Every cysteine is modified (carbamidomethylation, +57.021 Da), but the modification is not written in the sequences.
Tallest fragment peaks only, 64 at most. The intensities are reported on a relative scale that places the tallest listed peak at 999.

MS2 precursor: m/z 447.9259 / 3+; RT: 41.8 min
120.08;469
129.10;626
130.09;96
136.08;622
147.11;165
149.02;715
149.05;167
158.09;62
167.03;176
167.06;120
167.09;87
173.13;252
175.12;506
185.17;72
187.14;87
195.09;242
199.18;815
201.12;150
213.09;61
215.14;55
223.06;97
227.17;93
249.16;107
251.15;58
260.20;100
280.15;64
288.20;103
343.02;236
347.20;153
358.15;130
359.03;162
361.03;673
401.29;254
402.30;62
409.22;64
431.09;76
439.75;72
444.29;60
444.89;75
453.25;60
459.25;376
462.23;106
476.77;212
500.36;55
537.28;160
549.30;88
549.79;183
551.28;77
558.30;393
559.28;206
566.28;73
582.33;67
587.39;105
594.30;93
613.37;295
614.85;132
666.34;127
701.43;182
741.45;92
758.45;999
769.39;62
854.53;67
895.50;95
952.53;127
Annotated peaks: 136.08 is imm. Y, 158.09 is y1-NH3, 167.09 is internal GH-CO, 175.12 is y1, 195.09 is internal GH, 199.18 is a2, 227.17 is b2, 288.20 is y2, 358.15 is internal YGH, 401.29 is y3, 439.75 is y8-NH3(2+), 476.77 is y9(2+), 500.36 is y4, 549.30 is y10-H2O(2+), 549.79 is y10-NH3(2+), 558.30 is y10(2+), 587.39 is y5, 614.85 is y11(2+), 701.43 is y6, 758.45 is y7, 895.50 is y8, 952.53 is y9
Candidates, best first:
  LLYGHGNSVIIR	0.99
Mods: none; Chemical formula: C61H100N18O16; Share of listed intensity explained: 44%; Cleavages seen: 11 of 11; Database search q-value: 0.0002; Measured neutral mass: 1340.756 Da

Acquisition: Digested with trypsin. The instrument in this experiment was Q Exactive HF.